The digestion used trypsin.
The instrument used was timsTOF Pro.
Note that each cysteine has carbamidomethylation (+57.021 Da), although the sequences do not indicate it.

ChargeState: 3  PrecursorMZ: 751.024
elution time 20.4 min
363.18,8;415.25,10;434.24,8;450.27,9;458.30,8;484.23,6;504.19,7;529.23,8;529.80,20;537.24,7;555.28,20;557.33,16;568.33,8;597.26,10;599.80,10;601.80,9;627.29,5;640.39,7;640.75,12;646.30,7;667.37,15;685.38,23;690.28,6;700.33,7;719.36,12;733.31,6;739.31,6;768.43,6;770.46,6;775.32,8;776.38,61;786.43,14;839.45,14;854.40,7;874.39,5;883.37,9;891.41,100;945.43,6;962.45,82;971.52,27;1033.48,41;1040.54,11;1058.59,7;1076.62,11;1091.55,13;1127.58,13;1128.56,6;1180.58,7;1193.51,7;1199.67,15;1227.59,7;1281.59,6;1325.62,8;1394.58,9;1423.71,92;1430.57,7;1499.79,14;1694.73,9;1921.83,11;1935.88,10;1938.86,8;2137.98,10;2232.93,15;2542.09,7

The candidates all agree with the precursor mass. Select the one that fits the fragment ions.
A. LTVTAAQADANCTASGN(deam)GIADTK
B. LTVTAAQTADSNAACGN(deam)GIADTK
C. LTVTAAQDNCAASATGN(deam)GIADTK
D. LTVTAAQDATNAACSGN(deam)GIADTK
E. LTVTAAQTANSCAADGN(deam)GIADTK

E, sequence LTVTAAQTANSCAADGN(deam)GIADTK. Totals of matched b and y ions: 9 for A, 12 for B, 9 for C, 9 for D and 18 for E.

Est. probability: 90%
Identified fragments: 363.18 is y3; 415.25 is b4; 557.33 is b6; 597.26 is y12^2; 667.37 is b7-H2O; 685.38 is b7; 719.36 is y7; 733.31 is y15^2; 768.43 is b8-H2O; 775.32 is y16-NH3^2; 776.38 is y8; 786.43 is b8; 839.45 is b9-H2O; 874.39 is y9-NH3; 883.37 is y18^2; 891.41 is y9; 945.43 is y10-NH3; 962.45 is y10; 971.52 is b10; 1033.48 is y11; 1040.54 is b11-H2O; 1193.51 is y12; 1394.58 is y14; 1694.73 is y17; 2137.98 is y22